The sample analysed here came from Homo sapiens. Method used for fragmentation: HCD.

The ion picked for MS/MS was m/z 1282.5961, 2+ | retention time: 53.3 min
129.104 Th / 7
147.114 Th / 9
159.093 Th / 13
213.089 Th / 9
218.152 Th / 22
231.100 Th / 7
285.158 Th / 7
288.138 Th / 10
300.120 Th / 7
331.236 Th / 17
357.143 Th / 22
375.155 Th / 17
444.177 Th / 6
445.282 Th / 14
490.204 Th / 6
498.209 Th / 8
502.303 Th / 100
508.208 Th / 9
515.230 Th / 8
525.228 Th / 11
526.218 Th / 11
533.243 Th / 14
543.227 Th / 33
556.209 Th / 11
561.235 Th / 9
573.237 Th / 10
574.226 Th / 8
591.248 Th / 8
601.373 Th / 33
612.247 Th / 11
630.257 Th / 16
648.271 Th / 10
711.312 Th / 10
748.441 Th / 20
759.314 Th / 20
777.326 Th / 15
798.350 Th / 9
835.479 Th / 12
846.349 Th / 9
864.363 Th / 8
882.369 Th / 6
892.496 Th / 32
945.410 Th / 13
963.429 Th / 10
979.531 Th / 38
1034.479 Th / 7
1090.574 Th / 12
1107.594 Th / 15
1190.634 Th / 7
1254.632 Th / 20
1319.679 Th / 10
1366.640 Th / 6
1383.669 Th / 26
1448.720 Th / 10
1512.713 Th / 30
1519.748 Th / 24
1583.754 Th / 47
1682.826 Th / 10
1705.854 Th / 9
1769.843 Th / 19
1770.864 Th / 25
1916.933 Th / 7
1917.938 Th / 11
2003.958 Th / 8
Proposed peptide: GSETWSFSVAEEM[Oxidation]QSGSFVGNLAK - 0.99
Modifications: oxidation on M13
Theoretical neutral mass: 2563.1537 Da
Cleavages seen: 20 of 23
Protein match: Protocadherin beta-11 (PCDHB11, Q9Y5F2)
Protein's organism: Homo sapiens
Measured neutral mass: 2563.178 Da
Order taken from the database: G1-T4
Assignments: 147.11 [y(1)+ +K] | 218.15 [y(2)+ +A] | 331.24 [y(3)+ +L] | 445.28 [y(4)+ +N] | 502.30 [y(5)+ +G] | 601.37 [y(6)+ +V] | 748.44 [y(7)+ +F] | 835.48 [y(8)+ +S] | 892.50 [y(9)+ +G] | 979.53 [y(10)+ +S] | 1107.59 [y(11)+ +Q] | 1254.63 [y(12)+ +M[Oxidation]] | 1383.67 [y(13)+ +E] | 1512.71 [y(14)+ +E] | 1583.75 [y(15)+ +A] | 1682.83 [y(16)+ +V] | 1769.84 [y(17)+ +S] | 1916.93 [y(18)+ +F] | 2003.96 [y(19)+ +S] | 375.16 [b(4)+] | 561.24 [b(5)+ +W] | 648.27 [b(6)+ +S] | 882.37 [b(8)+ +FS] | 129.10 [y(1)-H2O+] | 1090.57 [y(11)-NH3+] | 1190.63 [y(12)-CH4SO+] | 1319.68 [y(13)-CH4SO+] | 1366.64 [y(13)-NH3+] | 1448.72 [y(14)-CH4SO+] | 1519.75 [y(15)-CH4SO+] | 1705.85 [y(17)-CH4SO+] | 357.14 [b(4)-H2O+] | 543.23 [b(5)-H2O+] | 630.26 [b(6)-H2O+] | 777.33 [b(7)-H2O+] | 864.36 [b(8)-H2O+] | 963.43 [b(9)-H2O+] | 1034.48 [b(10)-H2O+] | 533.24 [a(5)+] | 213.09 [internal ET-H2O] | 231.10 [internal ET] | 285.16 [internal GNL] | 288.14 [internal TW] | 159.09 [imm W] | 1917.94 [y(18)+ iso1]